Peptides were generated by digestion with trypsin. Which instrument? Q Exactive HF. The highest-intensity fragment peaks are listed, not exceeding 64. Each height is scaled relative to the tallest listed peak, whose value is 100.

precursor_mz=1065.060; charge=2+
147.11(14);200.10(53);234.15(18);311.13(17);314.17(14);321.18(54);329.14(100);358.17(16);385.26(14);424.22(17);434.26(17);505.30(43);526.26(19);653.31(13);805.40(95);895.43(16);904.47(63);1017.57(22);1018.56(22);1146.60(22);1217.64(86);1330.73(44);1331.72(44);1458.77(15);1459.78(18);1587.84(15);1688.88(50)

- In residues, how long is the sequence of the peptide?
  It contains 21 residues.

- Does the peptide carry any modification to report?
  None to report.

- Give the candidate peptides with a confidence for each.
  QAEITQQIAEIVGGADALSSK
P(correct): 0.99

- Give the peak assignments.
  {"y(1)+": 147.11, "y(2)+": 234.15, "y(3)+": 321.18, "y(4)+": 434.26, "y(5)+": 505.30, "y(9)+": 805.40, "y(10)+": 904.47, "y(11)+": 1017.57, "y(12)+": 1146.60, "y(13)+": 1217.64, "y(14)+": 1330.73, "y(15)+": 1458.77, "b(2)+": 200.10, "b(3)+": 329.14, "b(3)-H2O+": 311.13, "b(4)-H2O+": 424.22, "b(5)-NH3+": 526.26, "int AEI": 314.17, "int TQQ": 358.17, "y(11)+ isotope": 1018.56, "y(14)+ isotope": 1331.72, "y(15)+ isotope": 1459.78}

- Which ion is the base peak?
  The identity of the m/z 329.14 peak is b(3)+: the first 3 residues (QAE), charge 1+.

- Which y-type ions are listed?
  y1, y2, y3, y4, y5, y9, y10, y11, y12, y13, y14 and y15.

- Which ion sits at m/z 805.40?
  Ion y(9)+ is the peak at m/z 805.40: the last 9 residues (GGADALSSK), charge 1+.